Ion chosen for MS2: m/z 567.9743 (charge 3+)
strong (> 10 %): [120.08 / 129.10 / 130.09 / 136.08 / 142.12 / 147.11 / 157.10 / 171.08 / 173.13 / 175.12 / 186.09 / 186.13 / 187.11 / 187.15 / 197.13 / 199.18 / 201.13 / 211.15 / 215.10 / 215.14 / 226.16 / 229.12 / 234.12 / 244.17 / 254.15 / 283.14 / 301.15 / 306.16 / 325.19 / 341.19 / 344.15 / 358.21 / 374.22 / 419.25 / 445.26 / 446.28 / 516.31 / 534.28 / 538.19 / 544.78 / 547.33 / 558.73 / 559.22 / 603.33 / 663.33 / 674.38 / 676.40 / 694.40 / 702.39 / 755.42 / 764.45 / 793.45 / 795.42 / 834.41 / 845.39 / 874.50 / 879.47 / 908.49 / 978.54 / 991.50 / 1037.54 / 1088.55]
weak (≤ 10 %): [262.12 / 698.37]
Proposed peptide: ITVDGKPPTWSEFPK (0.85) or other (0.15)
PTMs: none
Precursor mass error: +13.9 ppm
Residues the ladder does not order: I1-T2, V3-K6, P8-F13
Peak labels: 120.08 immonium F, 129.10 y1-H2O, 130.09 y1-NH3, 147.11 y1, 187.15 a2, 197.13 b2-H2O, 215.14 b2, 226.16 y2-H2O, 244.17 y2, 544.78 y9^2, 991.50 y8, 1088.55 y9

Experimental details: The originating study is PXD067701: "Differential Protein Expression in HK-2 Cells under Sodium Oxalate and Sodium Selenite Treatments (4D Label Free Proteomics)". Sample origin: Homo sapiens. The sample: strain: HK-2; material: cells; treatment: sodium oxalate. Proteins were digested with trypsin. Data were collected with HCD fragmentation on Q Exactive.